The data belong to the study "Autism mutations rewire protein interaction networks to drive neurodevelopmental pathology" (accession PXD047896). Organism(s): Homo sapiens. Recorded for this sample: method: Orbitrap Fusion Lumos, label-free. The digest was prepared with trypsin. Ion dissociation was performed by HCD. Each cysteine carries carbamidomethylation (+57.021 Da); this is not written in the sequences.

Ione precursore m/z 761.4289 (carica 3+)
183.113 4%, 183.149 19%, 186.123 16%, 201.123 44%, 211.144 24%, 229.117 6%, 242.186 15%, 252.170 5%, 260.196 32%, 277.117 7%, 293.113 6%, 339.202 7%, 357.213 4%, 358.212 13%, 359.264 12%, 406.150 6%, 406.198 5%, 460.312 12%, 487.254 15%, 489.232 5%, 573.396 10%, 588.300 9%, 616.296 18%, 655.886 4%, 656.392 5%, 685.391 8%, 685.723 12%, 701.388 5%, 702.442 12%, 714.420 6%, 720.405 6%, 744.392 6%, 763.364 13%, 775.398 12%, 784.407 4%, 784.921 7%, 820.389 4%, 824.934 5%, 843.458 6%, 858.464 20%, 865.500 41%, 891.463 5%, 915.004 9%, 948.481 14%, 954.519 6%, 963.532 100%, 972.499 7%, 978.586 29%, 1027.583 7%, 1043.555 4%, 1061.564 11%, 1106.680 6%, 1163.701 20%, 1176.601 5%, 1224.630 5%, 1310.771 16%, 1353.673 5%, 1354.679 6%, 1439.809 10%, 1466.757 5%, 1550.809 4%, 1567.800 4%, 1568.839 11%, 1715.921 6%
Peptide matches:
- DLKPLFEEFGKIYELTVLK - very high, 99%
PTMs: none | Chemical formula: C110H172N22O30 | Calculated mass: 2281.2610 Da | Explained intensity: 82% | Bonds covered: 16 of 18 | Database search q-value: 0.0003 | Source protein: CUGBP Elav-like family member 4 (CELF4, Q9BZC1) | Residues: 69-87 | Taxon: Homo sapiens
Fragment ions: 183.149 (int PL-CO) | 186.123 (int GK) | 201.123 (a2) | 211.144 (int PL) | 229.117 (b2) | 242.186 (y2-H2O) | 260.196 (y2) | 277.117 (int FE) | 293.113 (int YE) | 339.202 (b3-H2O) | 357.213 (b3) | 358.212 (int PLF) | 359.264 (y3) | 406.198 (int IYE) | 460.312 (y4) | 487.254 (int PLFE) | 573.396 (y5) | 616.296 (int PLFEE) | 655.886 (y11++) | 656.392 (y11++ iso1) | 685.391 (y17+++) | 685.723 (y17+++ iso1) | 702.442 (y6) | 714.420 (b6) | 720.405 (y12++) | 763.364 (int PLFEEF) | 843.458 (b7) | 858.464 (y14++) | 865.500 (y7) | 915.004 (y15++) | 954.519 (y16-H2O++) | 963.532 (y16++) | 972.499 (b8) | 978.586 (y8) | 1027.583 (y17++) | 1106.680 (y9) | 1163.701 (y10) | 1176.601 (b10) | 1310.771 (y11) | 1439.809 (y12) | 1568.839 (y13) | 1715.921 (y14)